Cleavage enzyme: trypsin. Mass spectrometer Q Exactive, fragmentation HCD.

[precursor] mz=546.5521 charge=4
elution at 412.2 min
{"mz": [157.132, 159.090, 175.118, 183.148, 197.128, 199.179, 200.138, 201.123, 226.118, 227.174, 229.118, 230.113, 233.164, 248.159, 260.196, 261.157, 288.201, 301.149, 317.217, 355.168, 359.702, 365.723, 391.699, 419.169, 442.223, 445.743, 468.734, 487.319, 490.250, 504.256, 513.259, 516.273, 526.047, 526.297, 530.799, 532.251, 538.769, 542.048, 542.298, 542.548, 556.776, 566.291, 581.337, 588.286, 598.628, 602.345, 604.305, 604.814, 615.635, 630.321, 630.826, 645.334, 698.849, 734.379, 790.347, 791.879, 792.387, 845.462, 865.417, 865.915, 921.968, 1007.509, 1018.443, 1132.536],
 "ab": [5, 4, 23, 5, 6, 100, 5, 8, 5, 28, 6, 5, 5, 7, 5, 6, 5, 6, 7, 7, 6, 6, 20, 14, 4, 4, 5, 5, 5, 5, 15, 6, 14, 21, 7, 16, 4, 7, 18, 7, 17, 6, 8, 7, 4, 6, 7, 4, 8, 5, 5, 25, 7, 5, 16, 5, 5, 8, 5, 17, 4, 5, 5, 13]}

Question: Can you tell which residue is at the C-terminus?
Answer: K, that is, lysine.

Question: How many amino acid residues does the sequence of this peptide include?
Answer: 19 residues.

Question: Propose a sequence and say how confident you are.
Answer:
  RM[Oxidation]DLIHTAASLLDKDNLIK [99%]

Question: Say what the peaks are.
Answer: 230.113 (int. AAS), 260.196 (y2), 355.168 (b3-CH4SO), 365.723 (y6(2+)), 391.699 (b6(2+)), 419.169 (b3), 442.223 (b7(2+)), 468.734 (b8-H2O(2+)), 487.319 (y4), 504.256 (b9-H2O(2+)), 513.259 (b9(2+)), 532.251 (b4), 542.048 (p-H2O(4+)), 542.298 (p-NH3(4+)), 542.548 (p-NH3(4+)+i), 556.776 (b10(2+)), 566.291 (b15(3+)), 581.337 (b5-CH4SO), 602.345 (y5), 604.305 (b16(3+)), 645.334 (b5), 845.462 (y7), 1007.509 (b9-H2O)

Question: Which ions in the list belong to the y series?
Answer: y2, y4, y5, y6 and y7.